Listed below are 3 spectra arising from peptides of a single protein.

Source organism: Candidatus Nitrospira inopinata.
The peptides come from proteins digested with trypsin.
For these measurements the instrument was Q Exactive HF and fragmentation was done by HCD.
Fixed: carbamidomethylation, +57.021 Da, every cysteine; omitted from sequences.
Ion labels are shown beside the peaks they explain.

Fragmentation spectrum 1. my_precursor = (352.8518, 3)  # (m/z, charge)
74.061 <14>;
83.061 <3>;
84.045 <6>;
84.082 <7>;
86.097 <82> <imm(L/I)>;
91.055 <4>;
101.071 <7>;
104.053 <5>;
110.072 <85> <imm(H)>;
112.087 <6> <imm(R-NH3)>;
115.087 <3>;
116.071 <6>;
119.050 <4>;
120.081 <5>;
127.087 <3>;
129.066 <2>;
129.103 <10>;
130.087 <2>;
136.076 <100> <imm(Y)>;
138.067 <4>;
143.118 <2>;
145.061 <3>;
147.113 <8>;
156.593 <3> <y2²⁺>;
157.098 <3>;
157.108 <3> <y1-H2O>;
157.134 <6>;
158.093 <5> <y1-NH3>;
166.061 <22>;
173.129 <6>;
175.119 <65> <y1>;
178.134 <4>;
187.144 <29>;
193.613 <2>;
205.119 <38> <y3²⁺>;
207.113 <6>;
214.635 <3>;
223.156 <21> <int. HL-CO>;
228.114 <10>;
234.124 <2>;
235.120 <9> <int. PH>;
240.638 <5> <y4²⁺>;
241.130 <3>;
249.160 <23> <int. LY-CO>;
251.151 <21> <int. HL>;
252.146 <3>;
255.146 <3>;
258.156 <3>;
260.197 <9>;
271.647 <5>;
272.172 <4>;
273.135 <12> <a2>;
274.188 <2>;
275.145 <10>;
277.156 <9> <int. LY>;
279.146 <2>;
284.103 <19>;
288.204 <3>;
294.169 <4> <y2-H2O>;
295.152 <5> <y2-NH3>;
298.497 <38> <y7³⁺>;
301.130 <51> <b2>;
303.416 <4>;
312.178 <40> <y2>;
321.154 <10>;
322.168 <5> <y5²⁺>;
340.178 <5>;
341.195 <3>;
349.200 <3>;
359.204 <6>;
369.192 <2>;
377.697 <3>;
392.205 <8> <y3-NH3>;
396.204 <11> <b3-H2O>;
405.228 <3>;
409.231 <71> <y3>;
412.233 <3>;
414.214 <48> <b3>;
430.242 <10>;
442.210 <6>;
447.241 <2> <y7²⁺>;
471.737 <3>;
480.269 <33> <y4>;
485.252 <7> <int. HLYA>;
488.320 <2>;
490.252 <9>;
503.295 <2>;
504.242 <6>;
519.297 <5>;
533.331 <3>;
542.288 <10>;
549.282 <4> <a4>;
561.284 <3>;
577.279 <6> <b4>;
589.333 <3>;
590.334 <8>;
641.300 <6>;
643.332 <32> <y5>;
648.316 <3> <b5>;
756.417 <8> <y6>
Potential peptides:
1) YHLYAPHR [high]

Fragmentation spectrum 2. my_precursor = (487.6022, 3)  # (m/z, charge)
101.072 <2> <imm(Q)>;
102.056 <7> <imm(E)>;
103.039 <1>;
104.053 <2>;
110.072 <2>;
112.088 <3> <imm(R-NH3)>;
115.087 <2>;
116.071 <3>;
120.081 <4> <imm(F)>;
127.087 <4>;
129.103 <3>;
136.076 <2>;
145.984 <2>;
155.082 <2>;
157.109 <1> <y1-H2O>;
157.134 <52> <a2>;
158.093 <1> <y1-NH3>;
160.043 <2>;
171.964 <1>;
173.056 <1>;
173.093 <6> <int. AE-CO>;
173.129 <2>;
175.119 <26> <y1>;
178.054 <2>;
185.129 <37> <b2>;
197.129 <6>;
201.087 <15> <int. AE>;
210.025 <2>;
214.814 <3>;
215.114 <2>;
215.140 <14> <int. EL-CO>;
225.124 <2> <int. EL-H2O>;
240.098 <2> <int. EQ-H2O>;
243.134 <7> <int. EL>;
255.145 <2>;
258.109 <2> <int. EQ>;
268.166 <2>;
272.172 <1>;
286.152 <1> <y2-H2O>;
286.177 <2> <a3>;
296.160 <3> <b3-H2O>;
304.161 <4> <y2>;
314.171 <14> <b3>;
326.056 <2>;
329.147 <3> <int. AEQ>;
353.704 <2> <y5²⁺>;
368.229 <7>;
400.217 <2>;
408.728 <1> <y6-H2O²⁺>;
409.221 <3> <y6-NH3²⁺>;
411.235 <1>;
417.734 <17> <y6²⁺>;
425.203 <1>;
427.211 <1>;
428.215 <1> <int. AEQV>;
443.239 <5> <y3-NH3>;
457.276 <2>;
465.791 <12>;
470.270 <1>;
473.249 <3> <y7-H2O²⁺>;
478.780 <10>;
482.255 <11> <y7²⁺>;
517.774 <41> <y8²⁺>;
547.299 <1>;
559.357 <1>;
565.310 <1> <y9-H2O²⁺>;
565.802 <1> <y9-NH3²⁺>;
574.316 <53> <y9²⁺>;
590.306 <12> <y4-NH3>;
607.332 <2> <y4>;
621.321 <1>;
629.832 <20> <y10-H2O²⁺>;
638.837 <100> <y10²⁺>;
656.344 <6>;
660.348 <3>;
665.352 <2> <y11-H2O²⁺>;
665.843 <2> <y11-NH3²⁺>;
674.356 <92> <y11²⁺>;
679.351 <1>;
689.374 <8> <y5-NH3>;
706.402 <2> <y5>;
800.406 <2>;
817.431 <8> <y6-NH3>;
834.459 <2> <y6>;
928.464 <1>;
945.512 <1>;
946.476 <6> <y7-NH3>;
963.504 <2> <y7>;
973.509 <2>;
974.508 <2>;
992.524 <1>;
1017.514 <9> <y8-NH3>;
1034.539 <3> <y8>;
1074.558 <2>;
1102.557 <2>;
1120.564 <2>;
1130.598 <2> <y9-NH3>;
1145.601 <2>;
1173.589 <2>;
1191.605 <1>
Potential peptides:
1) LAELAEQVFRER [high]

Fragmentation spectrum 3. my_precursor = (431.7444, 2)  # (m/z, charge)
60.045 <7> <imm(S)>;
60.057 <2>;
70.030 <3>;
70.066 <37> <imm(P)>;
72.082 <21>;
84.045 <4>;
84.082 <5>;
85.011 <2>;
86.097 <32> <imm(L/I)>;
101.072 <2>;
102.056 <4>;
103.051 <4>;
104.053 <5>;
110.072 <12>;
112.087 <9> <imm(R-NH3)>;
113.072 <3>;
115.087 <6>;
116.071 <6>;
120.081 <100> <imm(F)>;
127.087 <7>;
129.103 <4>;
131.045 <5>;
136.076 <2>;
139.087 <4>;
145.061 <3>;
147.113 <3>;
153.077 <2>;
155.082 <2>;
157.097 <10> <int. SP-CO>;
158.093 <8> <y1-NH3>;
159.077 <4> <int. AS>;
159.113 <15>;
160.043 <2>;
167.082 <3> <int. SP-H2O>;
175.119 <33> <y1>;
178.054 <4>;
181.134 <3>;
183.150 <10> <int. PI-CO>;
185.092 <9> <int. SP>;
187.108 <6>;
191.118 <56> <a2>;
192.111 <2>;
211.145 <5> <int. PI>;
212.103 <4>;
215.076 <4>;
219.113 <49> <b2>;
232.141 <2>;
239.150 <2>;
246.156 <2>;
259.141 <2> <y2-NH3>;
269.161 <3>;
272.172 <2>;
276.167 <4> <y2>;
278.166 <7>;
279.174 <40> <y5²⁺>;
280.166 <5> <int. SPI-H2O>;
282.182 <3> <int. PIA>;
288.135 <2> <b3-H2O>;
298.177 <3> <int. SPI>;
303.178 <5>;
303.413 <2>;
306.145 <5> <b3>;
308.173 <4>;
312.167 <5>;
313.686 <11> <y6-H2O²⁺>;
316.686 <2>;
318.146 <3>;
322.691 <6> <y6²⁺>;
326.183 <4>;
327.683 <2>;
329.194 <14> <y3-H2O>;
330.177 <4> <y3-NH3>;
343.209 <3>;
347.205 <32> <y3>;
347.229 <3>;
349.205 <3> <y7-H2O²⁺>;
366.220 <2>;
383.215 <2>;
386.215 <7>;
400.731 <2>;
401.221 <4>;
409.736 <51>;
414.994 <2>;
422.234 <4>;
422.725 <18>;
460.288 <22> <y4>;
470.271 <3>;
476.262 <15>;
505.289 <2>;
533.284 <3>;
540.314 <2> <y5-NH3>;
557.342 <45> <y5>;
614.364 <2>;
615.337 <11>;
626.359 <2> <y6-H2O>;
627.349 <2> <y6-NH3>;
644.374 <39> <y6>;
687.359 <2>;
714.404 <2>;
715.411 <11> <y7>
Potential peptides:
1) FASPIATR [high]

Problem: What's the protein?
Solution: Putative Oligoendopeptidase F (NITINOP_3281, A0A0S4KY07).

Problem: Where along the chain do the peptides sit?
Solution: FASPIATR (257-264), YHLYAPHR (308-315), LAELAEQVFRER (341-352).

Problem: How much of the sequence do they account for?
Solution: 5% (28 of 601 residues).